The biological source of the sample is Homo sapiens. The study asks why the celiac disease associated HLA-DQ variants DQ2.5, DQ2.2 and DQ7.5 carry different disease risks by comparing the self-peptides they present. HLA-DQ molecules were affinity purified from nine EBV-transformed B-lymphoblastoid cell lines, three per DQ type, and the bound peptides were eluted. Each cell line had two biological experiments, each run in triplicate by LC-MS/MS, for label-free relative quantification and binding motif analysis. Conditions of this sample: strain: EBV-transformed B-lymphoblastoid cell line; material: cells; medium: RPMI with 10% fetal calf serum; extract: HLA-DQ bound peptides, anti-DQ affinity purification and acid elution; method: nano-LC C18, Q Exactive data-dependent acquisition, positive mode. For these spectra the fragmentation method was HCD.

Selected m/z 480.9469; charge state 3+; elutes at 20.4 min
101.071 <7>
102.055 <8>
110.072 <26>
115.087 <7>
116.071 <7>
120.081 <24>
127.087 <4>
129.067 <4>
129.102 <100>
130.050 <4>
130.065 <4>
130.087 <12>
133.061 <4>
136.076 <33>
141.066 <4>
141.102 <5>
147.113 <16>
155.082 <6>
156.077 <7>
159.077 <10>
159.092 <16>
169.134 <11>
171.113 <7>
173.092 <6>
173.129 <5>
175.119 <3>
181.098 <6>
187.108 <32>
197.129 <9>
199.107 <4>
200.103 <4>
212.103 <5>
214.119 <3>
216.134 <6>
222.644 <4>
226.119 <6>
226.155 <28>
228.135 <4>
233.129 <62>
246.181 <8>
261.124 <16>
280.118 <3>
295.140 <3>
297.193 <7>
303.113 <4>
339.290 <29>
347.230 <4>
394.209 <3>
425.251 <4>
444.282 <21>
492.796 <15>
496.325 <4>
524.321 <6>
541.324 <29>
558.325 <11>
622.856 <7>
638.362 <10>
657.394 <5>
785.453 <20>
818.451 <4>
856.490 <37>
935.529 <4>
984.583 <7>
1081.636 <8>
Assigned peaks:
- y1, 147.113
- y2, 246.181
- y3, 347.230
- y4, 444.282
- y4++, 222.644
- y5, 558.325
- y6, 657.394
- y8, 785.453
- y9, 856.490
- y10, 984.583
- y10++, 492.796
- y11, 1081.636
- y11++, 541.324
- y12++, 622.856
- b2, 197.129
- y1-H2O, 129.102
- y1-NH3, 130.087
- b6-H2O, 638.362
- a2, 169.134
- int(AGA), 200.103
- int(GAV), 228.135
- int(PKA), 297.193
- int(PKAGA), 425.251
- int(PKAGAV), 524.321
- imm Y, 136.076
Ranked matches:
- VPYPKAGAVNPTVK, 0.99
Modifications: none; Monoisotopic mass: 1439.8136 Da; Intensity explained: 50%; Protein: Dipeptidyl peptidase 4 (DPP4, P27487); Protein's organism: Homo sapiens; Observed mass: 1439.819 Da; Order not fixed by the main ion series: V1-P2, G7-A8